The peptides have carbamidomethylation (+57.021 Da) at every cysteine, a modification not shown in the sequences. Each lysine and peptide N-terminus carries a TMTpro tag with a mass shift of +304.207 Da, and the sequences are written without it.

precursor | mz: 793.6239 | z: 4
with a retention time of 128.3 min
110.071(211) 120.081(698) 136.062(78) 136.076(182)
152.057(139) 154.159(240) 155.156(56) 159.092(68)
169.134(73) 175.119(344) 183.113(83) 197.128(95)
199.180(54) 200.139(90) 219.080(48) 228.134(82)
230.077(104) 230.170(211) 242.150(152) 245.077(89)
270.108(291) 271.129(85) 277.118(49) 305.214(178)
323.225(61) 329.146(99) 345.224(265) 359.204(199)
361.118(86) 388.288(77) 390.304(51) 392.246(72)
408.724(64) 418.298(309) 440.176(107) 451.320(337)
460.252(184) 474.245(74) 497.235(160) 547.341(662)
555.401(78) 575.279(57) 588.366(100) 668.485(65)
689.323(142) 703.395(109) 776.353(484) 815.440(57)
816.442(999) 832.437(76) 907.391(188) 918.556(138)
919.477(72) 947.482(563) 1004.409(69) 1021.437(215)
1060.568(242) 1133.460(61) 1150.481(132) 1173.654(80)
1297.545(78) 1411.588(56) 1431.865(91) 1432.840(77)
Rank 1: IEPGDMLLQVNDMNFENMSNDDAVR - 99%
Chemical formula: C126[13C]7H212N34[15N]2O47S3
Theoretical neutral mass: 3170.4643 Da
Matched intensity: 66%
Protein: Segment polarity protein dishevelled homolog DVL-2 (DVL2, O14641)
Residues: 311-335
Order not fixed by the main ion series: P3-D5, Q9-M13, A23-V24
Fragment matches: 120.081 F immonium, 175.119 y1, 200.139 internal QV-CO, 219.080 internal MS, 228.134 internal QV, 230.077 internal ND, 242.150 internal LQ, 270.108 internal PGD, 277.118 internal FE, 305.214 tag ion, 329.146 internal VND, 345.224 y3, 361.118 internal NDM, 390.304 a1, 418.298 b1, 460.252 y4, 547.341 b2, 575.279 y5, 689.323 y6, 776.353 y7, 816.442 b5, 907.391 y8, 947.482 b6, 1004.409 y9-NH3, 1021.437 y9, 1060.568 b7, 1133.460 y10-NH3, 1150.481 y10, 1173.654 b8, 1297.545 y11, 1411.588 y12

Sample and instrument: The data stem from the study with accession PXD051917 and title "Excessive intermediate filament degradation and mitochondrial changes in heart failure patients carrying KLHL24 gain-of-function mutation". Species: Homo sapiens. Protein cleavage by trypsin. The peptide ions were fragmented by HCD; the mass spectrometer was Orbitrap Exploris 480.